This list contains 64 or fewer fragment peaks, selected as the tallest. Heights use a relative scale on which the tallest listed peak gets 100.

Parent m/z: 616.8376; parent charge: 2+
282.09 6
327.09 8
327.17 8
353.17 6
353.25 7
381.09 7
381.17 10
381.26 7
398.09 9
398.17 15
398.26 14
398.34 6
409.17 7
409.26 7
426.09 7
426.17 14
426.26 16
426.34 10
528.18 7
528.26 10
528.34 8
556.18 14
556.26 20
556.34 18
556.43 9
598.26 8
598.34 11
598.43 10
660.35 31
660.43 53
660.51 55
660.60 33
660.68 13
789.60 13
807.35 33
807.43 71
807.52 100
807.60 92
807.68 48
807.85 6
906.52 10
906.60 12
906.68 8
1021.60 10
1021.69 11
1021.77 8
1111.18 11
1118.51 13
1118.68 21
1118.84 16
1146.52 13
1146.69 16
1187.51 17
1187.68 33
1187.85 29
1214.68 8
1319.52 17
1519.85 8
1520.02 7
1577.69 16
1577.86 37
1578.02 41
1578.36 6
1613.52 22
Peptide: [Carbamidomethyl]-GPDVFPFLGVK
Est. probability: 35%
Annotation: y7 at 807.52 | y6 at 660.51 | y10 at 1118.68 | b4 at 426.26 | a4 at 398.17 | y8 at 906.60 | y9 at 1021.69 | b3 at 327.09 | y5^2+ at 282.09

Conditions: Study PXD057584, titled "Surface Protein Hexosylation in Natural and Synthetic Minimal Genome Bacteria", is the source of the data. The study's record names Mycoplasmoides genitalium G37 and Mycoplasma mycoides subsp. capri str. GM12. Recorded for this sample: strain: JCVI-Syn3A; material: membrane-enriched cell fraction; genotype: synthetic minimal genome; medium: SP4 medium with 3 mg/mL maltose; time: stationary phase; extract: trypsin/Lys-C digest, C18 cleanup. The digestion used trypsin. The data come from LTQ Orbitrap Velos Pro. Low-resolution MS/MS; allow 0.5 m/z on fragment masses.